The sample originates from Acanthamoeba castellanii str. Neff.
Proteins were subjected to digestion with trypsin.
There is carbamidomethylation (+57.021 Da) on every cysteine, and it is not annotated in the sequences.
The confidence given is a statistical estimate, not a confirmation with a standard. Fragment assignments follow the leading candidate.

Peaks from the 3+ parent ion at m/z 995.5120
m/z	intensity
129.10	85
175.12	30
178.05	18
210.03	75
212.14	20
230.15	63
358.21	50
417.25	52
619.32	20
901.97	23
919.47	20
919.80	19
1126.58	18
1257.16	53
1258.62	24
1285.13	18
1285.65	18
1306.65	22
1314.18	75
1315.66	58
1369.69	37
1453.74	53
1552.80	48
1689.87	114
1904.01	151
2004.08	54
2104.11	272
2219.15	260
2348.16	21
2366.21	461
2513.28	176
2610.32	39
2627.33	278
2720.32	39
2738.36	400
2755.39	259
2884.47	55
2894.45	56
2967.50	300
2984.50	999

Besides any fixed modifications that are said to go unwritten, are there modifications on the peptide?
None to report.

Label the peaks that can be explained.
y1 (175.12), y3 (417.25), y10 (1126.58), y13 (1453.74), y14 (1552.80), y15 (1689.87), y17 (1904.01), y19 (2104.11), y20 (2219.15), y21 (2366.21), y22 (2513.28), y22^2+ (1257.16), y23 (2627.33), y23^2+ (1314.18), y24 (2755.39), b2 (230.15), b3 (358.21), b5 (619.32), y23-NH3 (2610.32), y24-NH3 (2738.36), y24-NH3^2+ (1369.69), b2-H2O (212.14)

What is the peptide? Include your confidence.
{"TKQNFFDTVTLHVGNRPGPLTEDIER": "99%"}

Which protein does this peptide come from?
DUF2267 domain-containing protein (ACA1_289850, L8HJ38), residues 97 to 122.